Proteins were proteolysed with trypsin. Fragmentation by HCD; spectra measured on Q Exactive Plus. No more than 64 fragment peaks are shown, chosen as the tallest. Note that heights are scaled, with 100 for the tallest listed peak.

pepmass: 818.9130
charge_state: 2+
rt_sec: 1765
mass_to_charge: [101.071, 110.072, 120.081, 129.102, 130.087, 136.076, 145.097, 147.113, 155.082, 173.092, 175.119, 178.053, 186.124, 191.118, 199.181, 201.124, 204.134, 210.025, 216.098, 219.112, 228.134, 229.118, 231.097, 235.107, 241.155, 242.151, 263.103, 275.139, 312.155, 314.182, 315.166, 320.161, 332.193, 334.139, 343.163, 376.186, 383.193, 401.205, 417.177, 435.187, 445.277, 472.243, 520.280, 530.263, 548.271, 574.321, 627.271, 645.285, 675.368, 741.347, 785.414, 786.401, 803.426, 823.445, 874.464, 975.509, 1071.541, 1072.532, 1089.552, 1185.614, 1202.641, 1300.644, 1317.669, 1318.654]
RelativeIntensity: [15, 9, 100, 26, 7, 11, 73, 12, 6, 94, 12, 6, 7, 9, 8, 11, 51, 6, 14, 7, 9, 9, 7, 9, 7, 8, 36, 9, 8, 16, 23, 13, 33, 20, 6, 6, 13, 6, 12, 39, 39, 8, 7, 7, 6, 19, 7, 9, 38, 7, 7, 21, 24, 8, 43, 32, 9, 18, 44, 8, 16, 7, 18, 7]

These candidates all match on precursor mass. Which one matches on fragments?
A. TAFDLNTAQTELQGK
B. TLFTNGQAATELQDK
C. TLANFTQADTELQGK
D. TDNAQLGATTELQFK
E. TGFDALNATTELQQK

A, sequence TAFDLNTAQTELQGK. For the b and y ions, the match counts are 16 for A, 1 for B, 6 for C, 1 for D and 1 for E.

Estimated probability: 0.99
Peak annotations:
101.071 → immonium Q
120.081 → immonium F
129.102 → y1-H2O
130.087 → y1-NH3
145.097 → a2
147.113 → y1
155.082 → b2-H2O
173.092 → b2
186.124 → y2-H2O
191.118 → int. AF-CO
201.124 → int. DL-CO
204.134 → y2
216.098 → int. NT
219.112 → int. AF
228.134 → int. LN
229.118 → int. DL
231.097 → int. TE
235.107 → int. FD-CO
242.151 → int. LQ
263.103 → int. FD
314.182 → y3-H2O
315.166 → y3-NH3
320.161 → b3
332.193 → y3
334.139 → int. AFD
343.163 → int. DLN
376.186 → int. FDL
417.177 → b4-H2O
435.187 → b4
445.277 → y4
472.243 → int. QTEL
520.280 → a5
530.263 → b5-H2O
548.271 → b5
574.321 → y5
645.285 → b6-NH3
675.368 → y6
785.414 → y7-H2O
786.401 → y7-NH3
803.426 → y7
874.464 → y8
975.509 → y9
1071.541 → y10-H2O
1072.532 → y10-NH3
1089.552 → y10
1185.614 → y11-NH3
1202.641 → y11
1300.644 → y12-NH3
1317.669 → y12